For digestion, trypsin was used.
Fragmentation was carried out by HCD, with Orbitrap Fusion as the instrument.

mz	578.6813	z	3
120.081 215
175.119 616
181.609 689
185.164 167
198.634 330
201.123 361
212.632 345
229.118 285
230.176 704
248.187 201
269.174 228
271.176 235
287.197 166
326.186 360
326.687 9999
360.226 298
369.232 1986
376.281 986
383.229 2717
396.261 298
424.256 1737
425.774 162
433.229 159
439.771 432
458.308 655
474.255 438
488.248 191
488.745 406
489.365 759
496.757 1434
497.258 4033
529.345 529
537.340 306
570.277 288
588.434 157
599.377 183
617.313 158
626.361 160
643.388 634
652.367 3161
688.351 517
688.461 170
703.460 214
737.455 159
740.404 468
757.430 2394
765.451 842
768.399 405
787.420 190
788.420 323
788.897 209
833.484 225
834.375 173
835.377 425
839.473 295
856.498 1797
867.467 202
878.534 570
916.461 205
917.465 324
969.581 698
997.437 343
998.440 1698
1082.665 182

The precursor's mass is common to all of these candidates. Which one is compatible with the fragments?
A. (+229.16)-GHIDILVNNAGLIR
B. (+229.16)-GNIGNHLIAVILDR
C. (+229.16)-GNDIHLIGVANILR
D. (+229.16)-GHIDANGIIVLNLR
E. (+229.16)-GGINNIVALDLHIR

(+229.16)-GHIDILVNNAGLIR (A). b and y ions matched: 19 for A, 2 for B, 2 for C, 9 for D and 2 for E.

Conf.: 99%
Fragment matches:
| m/z | ion |
|---|---|
| 175.119 | y1 |
| 458.308 | y4 |
| 529.345 | y5 |
| 643.388 | y6 |
| 757.430 | y7 |
| 856.498 | y8 |
| 969.581 | y9 |
| 1082.665 | y10 |
| 287.197 | b1 |
| 424.256 | b2 |
| 212.632 | b2^2+ |
| 537.340 | b3 |
| 269.174 | b3^2+ |
| 652.367 | b4 |
| 326.687 | b4^2+ |
| 765.451 | b5 |
| 383.229 | b5^2+ |
| 878.534 | b6 |
| 439.771 | b6^2+ |
| 271.176 | y2-NH3 |
| 626.361 | y6-NH3 |
| 740.404 | y7-NH3 |
| 839.473 | y8-NH3 |
| 396.261 | a2 |
| 737.455 | a5 |
| 201.123 | internal ID-CO |
| 229.118 | internal ID |